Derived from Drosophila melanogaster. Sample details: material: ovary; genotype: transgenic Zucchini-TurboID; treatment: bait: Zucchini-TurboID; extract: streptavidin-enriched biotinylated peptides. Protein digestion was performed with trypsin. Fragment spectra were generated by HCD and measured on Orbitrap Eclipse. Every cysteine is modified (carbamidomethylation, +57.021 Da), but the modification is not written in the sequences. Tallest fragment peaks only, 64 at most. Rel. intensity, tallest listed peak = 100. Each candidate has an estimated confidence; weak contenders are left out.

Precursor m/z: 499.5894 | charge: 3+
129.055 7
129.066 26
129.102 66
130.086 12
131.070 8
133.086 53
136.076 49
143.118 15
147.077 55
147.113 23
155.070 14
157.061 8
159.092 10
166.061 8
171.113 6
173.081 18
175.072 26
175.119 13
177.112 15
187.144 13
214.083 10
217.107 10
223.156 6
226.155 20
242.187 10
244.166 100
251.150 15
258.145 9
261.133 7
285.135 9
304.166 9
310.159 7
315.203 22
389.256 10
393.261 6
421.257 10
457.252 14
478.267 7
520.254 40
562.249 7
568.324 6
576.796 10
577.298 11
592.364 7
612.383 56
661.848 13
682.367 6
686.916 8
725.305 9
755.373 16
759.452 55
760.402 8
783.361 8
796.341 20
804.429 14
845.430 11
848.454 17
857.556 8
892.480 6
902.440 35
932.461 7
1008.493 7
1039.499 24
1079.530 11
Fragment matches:
147.11: y1
244.17: y2
315.20: y3
478.27: y4
755.37: y6
902.44: y7
1039.50: y8
520.25: y8++
576.80: y9++
661.85: y11++
175.07: b2
129.10: y1-H2O
130.09: y1-NH3
226.16: y2-H2O
157.06: b2-H2O
214.08: b3-H2O
147.08: a2
143.12: internal-GI-CO
171.11: internal-GI
223.16: internal-IH-CO
251.15: internal-IH
258.15: internal-SGI
285.14: internal-HF
421.26: internal-GIIH
136.08: imm Y
577.30: y9++ 13C
Interpretation: SSGIIHFNYYAPK, probability 99%
Mods: none | Chemical formula: C71H101N17O19 | Theoretical neutral mass: 1495.7460 Da | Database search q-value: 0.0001 | Species: Drosophila melanogaster | Precursor neutral mass: 1495.746 Da | Stretches of unproven order: G3-I4, N8-Y9